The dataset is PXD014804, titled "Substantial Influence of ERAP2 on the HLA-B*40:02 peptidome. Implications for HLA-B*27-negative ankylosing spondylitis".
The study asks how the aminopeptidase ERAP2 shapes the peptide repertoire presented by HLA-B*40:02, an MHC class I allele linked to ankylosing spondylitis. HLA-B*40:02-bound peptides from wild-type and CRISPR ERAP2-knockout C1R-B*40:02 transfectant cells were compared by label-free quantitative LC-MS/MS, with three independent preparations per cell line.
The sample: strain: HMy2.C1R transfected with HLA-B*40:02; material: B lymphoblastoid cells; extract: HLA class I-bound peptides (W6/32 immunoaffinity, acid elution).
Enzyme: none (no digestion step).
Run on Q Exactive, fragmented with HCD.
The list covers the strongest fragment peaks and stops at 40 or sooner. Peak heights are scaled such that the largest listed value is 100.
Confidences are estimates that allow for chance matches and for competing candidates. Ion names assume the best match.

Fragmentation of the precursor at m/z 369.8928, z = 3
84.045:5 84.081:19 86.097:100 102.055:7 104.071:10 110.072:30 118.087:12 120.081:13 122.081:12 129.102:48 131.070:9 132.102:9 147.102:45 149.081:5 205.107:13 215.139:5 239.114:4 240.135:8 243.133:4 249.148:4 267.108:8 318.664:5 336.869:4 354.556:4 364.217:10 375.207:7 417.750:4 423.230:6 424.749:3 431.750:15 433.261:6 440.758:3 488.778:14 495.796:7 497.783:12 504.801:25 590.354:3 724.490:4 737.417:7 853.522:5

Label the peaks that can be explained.
84.045: Imm-E-H2O
84.081: Imm-K-NH3
86.097: Imm-L/I
102.055: Imm-E
110.072: Imm-H
118.087: y1
239.114: a2
267.108: b2
318.664: b5(2+)
364.217: prec-NH3(3+)
375.207: b6(2+)
423.230: b7-NH3(2+)
431.750: b7(2+)
495.796: b8(2+)

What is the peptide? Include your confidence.
1. HEVNRILKV, high

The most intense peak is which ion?
For m/z 86.097, the assignment is Imm-L/I: the immonium ion of leucine or isoleucine.

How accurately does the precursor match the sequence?
The error is +0.5 ppm, given a calculated m/z of 369.8926.

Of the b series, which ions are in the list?
b2, b5, b6, b7 and b8.